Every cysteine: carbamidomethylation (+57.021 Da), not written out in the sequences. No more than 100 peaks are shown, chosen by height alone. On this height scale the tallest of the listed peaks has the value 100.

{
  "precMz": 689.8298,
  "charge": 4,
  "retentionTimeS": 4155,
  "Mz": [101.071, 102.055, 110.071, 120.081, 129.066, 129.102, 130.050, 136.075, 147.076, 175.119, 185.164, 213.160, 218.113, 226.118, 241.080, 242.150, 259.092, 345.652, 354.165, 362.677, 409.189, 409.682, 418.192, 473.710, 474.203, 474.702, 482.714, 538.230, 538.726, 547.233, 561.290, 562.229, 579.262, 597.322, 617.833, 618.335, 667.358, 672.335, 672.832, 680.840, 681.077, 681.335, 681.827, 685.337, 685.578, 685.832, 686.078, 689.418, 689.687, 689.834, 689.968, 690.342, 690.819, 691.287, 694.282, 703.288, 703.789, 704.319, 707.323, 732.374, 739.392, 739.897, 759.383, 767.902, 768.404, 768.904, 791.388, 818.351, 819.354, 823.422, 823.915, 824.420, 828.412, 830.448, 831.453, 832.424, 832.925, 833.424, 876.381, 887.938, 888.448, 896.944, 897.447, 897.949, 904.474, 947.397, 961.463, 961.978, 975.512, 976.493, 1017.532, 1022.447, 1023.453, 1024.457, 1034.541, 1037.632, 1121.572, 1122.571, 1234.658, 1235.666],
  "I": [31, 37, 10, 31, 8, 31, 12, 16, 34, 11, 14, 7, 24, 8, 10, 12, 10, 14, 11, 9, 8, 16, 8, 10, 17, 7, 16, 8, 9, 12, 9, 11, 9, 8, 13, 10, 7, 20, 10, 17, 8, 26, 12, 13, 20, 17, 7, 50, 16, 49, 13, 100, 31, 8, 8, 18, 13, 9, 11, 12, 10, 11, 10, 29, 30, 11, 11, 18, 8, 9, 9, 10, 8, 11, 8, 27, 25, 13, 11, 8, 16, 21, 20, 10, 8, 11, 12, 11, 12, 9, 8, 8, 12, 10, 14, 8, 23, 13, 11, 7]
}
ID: QGQHQQQEEEGGSVLSGFSKHFLAQ, probability 99%
Mods: none; Chemical formula: C118H178N36O41; Intensity explained: 61%; Bonds covered: 14 of 24; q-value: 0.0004
Peak annotations: a1 at 101.071; imm. E at 102.055; imm. H at 110.071; imm. F at 120.081; y1-H2O at 129.066; y1-NH3 at 130.050; y1 at 147.076; int VL-CO at 185.164; int VL at 213.160; y2 at 218.113; int EE-H2O at 241.080; int EE at 259.092; b6-NH3 2+ at 345.652; b6 2+ at 354.165; b7-H2O 2+ at 409.189; b7-NH3 2+ at 409.682; b7 2+ at 418.192; b8-H2O 2+ at 473.710; b8-NH3 2+ at 474.203; b8-NH3 2+ isotope at 474.702; b8 2+ at 482.714; b9-H2O 2+ at 538.230; b9-NH3 2+ at 538.726; b9 2+ at 547.233; y10 2+ at 561.290; b5-NH3 at 562.229; b5 at 579.262; y11 2+ at 617.833; y11 2+ isotope at 618.335; y12 2+ at 667.358; parent-NH3 4+ at 685.578; parent-NH3 4+ isotope at 685.832; parent-NH3 4+ 2nd isotope at 686.078; parent 4+ at 689.834; b13-H2O 2+ at 703.288; b13-H2O 2+ isotope at 703.789; b6 at 707.323; y14 2+ at 739.392; y14 2+ isotope at 739.897; y15-NH3 2+ at 759.383; y15 2+ at 767.902; y15 2+ isotope at 768.404; y15 2+ 2nd isotope at 768.904; b7-NH3 at 818.351; b7-NH3 isotope at 819.354; y16-H2O 2+ at 823.422; y7 at 830.448; y7 isotope at 831.453; y16 2+ at 832.424; y16 2+ isotope at 832.925; y16 2+ 2nd isotope at 833.424; y17-H2O 2+ at 887.938; y17 2+ at 896.944; y17 2+ isotope at 897.447; y17 2+ 2nd isotope at 897.949; b8-NH3 at 947.397; y18 2+ at 961.463; y9 at 1034.541; y10 at 1121.572; y10 isotope at 1122.571; y11 at 1234.658; y11 isotope at 1235.666

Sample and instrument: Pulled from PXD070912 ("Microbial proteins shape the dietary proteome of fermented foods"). Sample details: material: tempeh; extract: SDS lysate, S-Trap tryptic peptides. For digestion, trypsin was used. Peptides were fragmented with HCD and the spectra were recorded on Orbitrap Exploris 480.